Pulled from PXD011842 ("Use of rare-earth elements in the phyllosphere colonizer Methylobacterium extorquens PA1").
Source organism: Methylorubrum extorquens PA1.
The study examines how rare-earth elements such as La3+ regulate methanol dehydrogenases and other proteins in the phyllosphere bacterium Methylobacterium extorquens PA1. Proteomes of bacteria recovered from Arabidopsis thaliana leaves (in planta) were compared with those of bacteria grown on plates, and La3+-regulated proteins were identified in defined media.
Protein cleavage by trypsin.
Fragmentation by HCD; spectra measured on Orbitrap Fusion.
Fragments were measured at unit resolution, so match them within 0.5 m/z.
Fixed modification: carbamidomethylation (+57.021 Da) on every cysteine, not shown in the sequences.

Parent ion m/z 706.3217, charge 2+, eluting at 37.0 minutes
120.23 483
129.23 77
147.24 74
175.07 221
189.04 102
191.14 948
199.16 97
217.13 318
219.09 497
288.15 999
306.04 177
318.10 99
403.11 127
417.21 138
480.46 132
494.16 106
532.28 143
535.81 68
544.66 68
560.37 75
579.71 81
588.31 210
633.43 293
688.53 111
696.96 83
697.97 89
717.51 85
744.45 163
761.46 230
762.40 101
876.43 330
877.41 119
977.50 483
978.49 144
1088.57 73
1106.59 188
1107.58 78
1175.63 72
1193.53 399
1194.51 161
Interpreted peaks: y1 +R = 175.07, y2 +L = 288.15, y3 +D = 403.11, y4 +E = 532.28, y5 +T = 633.43, y6 +Q = 761.46, y7 +D = 876.43, y8 +T = 977.50, y9 +E = 1106.59, y10 +S = 1193.53, b2 +AF = 219.09, b3 +S = 306.04, y6-NH3 = 744.45, y8-H2O++ = 480.46, y9-H2O = 1088.57, y9-H2O++ = 544.66, y10-H2O = 1175.63, y10-H2O++ = 588.31, b4-H2O = 417.21, a2 = 191.14, imm F = 120.23, y6 iso1 = 762.40, y7 iso1 = 877.41, y8 iso1 = 978.49, y9 iso1 = 1107.58, y10 iso1 = 1194.51
Match: AFSETDQTEDLR
Probability correct: 99%
Mods: none
Chemical formula: C58H90N16O25
Theoretical neutral mass: 1410.6263 Da
Explained intensity: 83%
Backbone bonds with an ion: 10 of 11
Neutral mass: 1410.629 Da